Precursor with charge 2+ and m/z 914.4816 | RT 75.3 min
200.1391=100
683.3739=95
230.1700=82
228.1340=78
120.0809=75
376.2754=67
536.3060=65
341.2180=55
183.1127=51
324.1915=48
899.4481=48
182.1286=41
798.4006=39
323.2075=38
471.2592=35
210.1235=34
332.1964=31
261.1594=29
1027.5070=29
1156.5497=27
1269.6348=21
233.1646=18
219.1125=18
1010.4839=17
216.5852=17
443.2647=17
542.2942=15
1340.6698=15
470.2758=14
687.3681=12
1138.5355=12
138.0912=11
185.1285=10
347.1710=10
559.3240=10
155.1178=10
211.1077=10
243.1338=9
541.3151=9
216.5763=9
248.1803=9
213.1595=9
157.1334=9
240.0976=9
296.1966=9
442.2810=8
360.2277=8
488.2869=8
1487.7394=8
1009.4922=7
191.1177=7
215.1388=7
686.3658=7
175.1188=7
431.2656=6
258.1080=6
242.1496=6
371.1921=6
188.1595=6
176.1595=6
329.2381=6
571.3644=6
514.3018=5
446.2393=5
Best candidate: QVLFALEQTDFC(cam)K(tmt) (near certain, 99%)
Elemental formula: C80[13C]4H131N18[15N]O24S
Theoretical neutral mass: 1826.9440 Da
Error: +2.6 ppm
Intensity explained: 83%
Observed mass: 1826.949 Da
Residues the ladder does not order: Q1-V2
Annotated peaks:
y1: 376.2754
y2: 536.3060
y3: 683.3739
y4: 798.4006
y5: 899.4481
y6: 1027.5070
y7: 1156.5497
y8: 1269.6348
y9: 1340.6698
y10: 1487.7394
b2: 228.1340
b3: 341.2180
b4: 488.2869
b5: 559.3240
y6-H2O: 1009.4922
y6-NH3: 1010.4839
y7-H2O: 1138.5355
b2-H2O: 210.1235
b2-NH3: 211.1077
b3-H2O: 323.2075
b3-NH3: 324.1915
b4-H2O: 470.2758
b4-NH3: 471.2592
b5-H2O: 541.3151
b5-NH3: 542.2942
a2: 200.1391
AL-CO internal: 157.1334
AL internal: 185.1285
FA-CO internal: 191.1177
VL internal: 213.1595
LE-CO internal: 215.1388
FA internal: 219.1125
LF-CO internal: 233.1646
EQ-H2O internal: 240.0976
LE internal: 243.1338
EQ internal: 258.1080
LF internal: 261.1594
LFA internal: 332.1964
VLF internal: 360.2277
LEQ internal: 371.1921
VLFA internal: 431.2656
F immonium: 120.0809
whole tag: 230.1700

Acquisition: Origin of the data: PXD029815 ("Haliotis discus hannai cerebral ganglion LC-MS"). Sample origin: Haliotis discus hannai. The sample: run type: fraction series; material: cerebral ganglion; time of day: 00:00 (group D) and 12:00 (group L) mixed in TMT set. Proteins were proteolysed with trypsin. Precursors were fragmented using HCD; instrument: LTQ FT.